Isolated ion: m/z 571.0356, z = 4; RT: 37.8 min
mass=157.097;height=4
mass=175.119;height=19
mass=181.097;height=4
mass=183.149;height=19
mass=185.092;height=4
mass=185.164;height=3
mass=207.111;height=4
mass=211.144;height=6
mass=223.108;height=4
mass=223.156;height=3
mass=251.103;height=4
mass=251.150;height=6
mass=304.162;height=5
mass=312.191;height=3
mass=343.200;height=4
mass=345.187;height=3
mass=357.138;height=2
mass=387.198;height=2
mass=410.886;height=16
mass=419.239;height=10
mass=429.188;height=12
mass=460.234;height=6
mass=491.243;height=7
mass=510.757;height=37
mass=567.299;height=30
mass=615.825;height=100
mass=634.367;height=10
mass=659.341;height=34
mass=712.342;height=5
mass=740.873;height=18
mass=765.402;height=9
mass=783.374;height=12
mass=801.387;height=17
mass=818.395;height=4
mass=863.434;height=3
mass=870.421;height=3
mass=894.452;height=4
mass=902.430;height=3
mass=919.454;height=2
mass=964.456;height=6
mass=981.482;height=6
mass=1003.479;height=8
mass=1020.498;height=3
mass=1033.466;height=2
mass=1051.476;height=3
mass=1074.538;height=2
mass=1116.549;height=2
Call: (-17.03)-QSLGSHGVVLEINYSSSIHDR - toss-up
Neutral mass: 2280.113 Da
Peak labels:
175.119  y1
659.341  b13(2+)
740.873  b14(2+)
783.374  y7-H2O
801.387  y7
919.454  b18-NH3(2+)
964.456  y8

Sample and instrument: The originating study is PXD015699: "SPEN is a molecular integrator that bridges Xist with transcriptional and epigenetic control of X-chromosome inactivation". Taxonomy: Mus musculus. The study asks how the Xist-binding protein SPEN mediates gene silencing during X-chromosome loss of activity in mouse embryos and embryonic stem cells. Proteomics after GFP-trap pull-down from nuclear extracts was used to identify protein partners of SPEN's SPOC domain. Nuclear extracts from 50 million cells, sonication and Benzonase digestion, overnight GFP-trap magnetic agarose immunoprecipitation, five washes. Protease used: trypsin. Mass spectrometer: Q Exactive HF-X. Fragmentation method: HCD.